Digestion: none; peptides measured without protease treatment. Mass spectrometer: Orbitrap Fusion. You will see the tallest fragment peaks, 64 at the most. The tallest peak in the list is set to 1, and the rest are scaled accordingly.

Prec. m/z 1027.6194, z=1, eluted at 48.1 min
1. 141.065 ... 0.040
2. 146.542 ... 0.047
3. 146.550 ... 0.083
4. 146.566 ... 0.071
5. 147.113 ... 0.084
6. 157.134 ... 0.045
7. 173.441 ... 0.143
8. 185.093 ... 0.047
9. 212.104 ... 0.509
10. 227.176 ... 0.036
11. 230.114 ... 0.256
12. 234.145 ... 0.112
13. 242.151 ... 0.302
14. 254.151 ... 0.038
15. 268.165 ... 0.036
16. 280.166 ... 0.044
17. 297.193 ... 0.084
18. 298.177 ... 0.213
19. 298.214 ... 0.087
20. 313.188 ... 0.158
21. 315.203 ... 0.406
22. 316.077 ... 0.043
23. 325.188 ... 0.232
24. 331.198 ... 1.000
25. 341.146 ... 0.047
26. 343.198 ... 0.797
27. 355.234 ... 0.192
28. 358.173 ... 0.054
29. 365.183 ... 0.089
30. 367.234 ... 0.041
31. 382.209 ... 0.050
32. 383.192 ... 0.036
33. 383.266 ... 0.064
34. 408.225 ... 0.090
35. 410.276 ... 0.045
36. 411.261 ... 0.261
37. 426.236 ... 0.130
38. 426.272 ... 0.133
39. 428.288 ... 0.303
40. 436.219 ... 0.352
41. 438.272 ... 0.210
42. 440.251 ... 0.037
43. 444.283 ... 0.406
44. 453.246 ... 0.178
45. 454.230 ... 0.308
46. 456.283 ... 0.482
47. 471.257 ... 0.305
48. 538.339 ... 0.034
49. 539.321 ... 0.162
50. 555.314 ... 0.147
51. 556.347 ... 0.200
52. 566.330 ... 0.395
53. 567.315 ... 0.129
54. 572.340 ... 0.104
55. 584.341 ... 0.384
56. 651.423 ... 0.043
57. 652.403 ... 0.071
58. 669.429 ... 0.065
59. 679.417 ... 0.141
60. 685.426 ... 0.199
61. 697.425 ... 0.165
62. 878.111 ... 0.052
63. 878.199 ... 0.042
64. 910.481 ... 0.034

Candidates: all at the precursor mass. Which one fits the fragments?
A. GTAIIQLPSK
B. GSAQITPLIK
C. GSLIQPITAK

Best fit: A
Matched b and y ions per candidate: 11 for A, 1 for B and 1 for C.

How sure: very high, 99%
Fragment annotation:
y1	147.11
int PS	185.09
int II	227.18
b3	230.11
y2	234.15
int IQ	242.15
int LPS-H2O	280.17
int LPS	298.18
int AII	298.21
y3-H2O	313.19
a4	315.20
y3	331.20
b4	343.20
int IIQ	355.23
int QLPS	426.24
y4-H2O	426.27
a5	428.29
b5-H2O	438.27
y4	444.28
b5	456.28
y5-NH3	555.31
a6	556.35
b6-H2O	566.33
b6-NH3	567.32
y5	572.34
b6	584.34
a7	669.43
b7-H2O	679.42
y6	685.43
b7	697.43